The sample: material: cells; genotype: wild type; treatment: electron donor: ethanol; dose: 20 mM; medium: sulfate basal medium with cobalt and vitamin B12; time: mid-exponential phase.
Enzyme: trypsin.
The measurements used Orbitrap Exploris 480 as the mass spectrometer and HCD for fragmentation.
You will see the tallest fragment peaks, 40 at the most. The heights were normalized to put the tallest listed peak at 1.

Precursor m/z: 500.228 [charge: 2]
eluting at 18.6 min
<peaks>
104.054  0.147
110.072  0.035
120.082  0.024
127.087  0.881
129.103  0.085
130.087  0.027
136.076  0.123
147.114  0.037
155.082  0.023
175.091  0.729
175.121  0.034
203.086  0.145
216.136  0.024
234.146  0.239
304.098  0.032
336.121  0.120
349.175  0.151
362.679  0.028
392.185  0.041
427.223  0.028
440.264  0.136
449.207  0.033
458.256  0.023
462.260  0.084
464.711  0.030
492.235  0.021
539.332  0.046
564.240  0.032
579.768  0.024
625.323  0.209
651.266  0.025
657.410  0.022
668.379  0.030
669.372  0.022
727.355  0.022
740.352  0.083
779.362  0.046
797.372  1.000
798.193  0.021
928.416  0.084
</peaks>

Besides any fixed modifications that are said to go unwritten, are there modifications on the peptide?
The answer is no.

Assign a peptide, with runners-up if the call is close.
AMGDYLDSK, confident, 99%

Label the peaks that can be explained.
[(147.11, "y1"), (234.15, "y2"), (349.18, "y3"), (462.26, "y4"), (625.32, "y5"), (740.35, "y6"), (797.37, "y7"), (928.42, "y8"), (464.71, "y8++"), (203.09, "b2"), (129.10, "y1-H2O"), (130.09, "y1-NH3"), (216.14, "y2-H2O"), (779.36, "y7-H2O"), (175.09, "a2"), (304.10, "int(MGD)"), (336.12, "int(GDY)"), (392.19, "int(DYL)"), (449.21, "int(GDYL)"), (104.05, "imm. M"), (136.08, "imm. Y")]